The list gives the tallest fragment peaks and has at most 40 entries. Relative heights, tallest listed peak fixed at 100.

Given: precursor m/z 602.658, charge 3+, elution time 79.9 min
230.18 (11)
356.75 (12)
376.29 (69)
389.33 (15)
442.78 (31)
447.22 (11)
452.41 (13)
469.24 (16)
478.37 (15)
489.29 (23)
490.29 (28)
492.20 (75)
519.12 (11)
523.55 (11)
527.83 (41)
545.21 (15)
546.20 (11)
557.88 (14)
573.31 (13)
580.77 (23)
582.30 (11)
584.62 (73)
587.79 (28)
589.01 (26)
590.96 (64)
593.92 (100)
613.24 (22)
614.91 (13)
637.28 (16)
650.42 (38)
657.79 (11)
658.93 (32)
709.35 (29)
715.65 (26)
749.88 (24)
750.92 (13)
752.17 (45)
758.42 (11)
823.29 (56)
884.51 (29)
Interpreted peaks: y3 = 389.33, y5 = 637.28, y6 = 752.17, y7 = 823.29, b4 = 613.24, b7 = 884.51, b7++ = 442.78, b8++ = 492.20, b9++ = 527.83, b11++ = 658.93, b12++ = 709.35, b13-H2O++ = 749.88, y4 or y9++ = 490.29
Best candidate: (tmt)-ALAQVDGVADFTVDR (confidence 0.99)
PTMs: a TMT 6/10/11-plex tag on the N-terminus
Elemental formula: C76[13C]4H129N20[15N]O26
Backbone bonds with an ion: 7 of 14
Protein: Oxygen-dependent coproporphyrinogen-III oxidase, mitochondrial (Cpox, P36552)
Position in protein: 155-169
Protein's organism: Mus musculus

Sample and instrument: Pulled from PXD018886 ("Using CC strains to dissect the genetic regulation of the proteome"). Sample organism: Mus musculus. The sample: material: liver; strain: Collaborative Cross inbred strains (mixed); mixed: 10 Collaborative Cross mice of both sexes plus pooled reference channel. Protein digestion was performed with trypsin. MS/MS on Orbitrap Fusion Lumos, fragmentation by CID. Fragment m/z values are accurate only to about 0.5.